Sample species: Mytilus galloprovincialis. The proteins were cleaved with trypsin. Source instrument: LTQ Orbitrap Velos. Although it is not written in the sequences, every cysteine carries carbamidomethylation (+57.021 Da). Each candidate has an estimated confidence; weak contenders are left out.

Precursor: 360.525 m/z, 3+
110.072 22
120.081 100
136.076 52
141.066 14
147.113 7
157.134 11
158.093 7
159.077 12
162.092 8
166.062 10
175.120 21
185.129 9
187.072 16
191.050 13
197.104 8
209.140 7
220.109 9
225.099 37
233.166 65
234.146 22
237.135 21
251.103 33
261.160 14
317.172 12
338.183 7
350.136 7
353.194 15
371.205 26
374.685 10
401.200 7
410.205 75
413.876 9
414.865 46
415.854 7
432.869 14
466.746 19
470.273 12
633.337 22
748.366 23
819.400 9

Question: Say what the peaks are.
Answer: y1+ +K = 147.113 | y2+ +S = 234.146 | y3+ +H = 371.205 | y4+ +V = 470.273 | y5+ +Y = 633.337 | y5++ = 317.172 | y6+ +D = 748.366 | y6++ = 374.685 | y7+ +A = 819.400 | y7++ = 410.205 | y8++ +L = 466.746 | b2+ +FL = 261.160 | y3-H2O+ = 353.194 | y7-H2O++ = 401.200 | a2+ = 233.166 | internal LA-CO = 157.134 | internal AD-CO = 159.077 | internal LA = 185.129 | internal AD = 187.072 | internal HS-CO = 197.104 | internal VH-CO = 209.140 | internal HS = 225.099 | internal VH = 237.135 | internal ADY = 350.136 | immonium H = 110.072 | immonium F = 120.081 | immonium Y = 136.076

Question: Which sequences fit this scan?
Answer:
* FLADYVHSK 0.99

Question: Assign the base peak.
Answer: The m/z 120.081 peak is immonium F, meaning the immonium ion of phenylalanine.

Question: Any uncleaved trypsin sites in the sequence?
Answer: Zero.

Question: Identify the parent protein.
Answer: Alpha-galactosidase (MGAL_10B003662, A0A8B6CG44), residues 140 to 148.